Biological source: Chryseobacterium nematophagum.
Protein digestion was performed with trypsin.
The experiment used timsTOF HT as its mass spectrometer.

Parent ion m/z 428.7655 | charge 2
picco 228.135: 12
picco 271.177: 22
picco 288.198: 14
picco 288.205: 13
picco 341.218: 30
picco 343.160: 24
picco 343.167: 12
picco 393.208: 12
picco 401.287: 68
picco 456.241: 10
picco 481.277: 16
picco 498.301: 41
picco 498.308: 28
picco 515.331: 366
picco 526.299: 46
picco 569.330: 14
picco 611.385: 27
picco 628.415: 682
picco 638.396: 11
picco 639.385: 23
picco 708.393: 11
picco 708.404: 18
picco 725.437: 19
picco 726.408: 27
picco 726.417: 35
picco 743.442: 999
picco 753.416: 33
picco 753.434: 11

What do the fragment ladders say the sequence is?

The neutral mass calculated from the precursor m/z 428.7655 and charge 2+ is 855.516 Da.

y ladder from the C-terminus, baseline water + proton = 19.018:
y2 288.205: +269.187 = a gap that could be L/I + R
y3 401.287: +113.082 = L/I
y4 515.331: +114.044 = N
y5 628.415: +113.084 = L/I
y6 743.442: +115.027 = D
From: last y ion; to: whole peptide (MH+); difference: 113.08 = L/I

From the N-terminus, the b series, with one proton (1.007) as its origin:
b? 456.241: +455.234 = unidentified residues
b? 569.330: +113.089 = L/I
MH+ - H2O - last b ion: 269.18 = a gap that could be L/I + R

Together the steps give LDLNL<269.187>, with each open stretch written as its mass. Any L could be I.

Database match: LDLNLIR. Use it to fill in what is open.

269.187 = IR (calculated 269.185)
Calculated mass 855.518 Da; observed 855.516 Da.

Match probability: 99%
Interpreted peaks: 228.135 (internal-LN), 271.177 (y2-NH3), 288.205 (y2), 341.218 (internal-LNL), 343.160 (internal-DLN), 401.287 (y3), 456.241 (b4), 498.301 (y4-NH3), 515.331 (y4), 569.330 (b5), 611.385 (y5-NH3), 628.415 (y5), 725.437 (y6-H2O), 726.417 (y6-NH3), 743.442 (y6)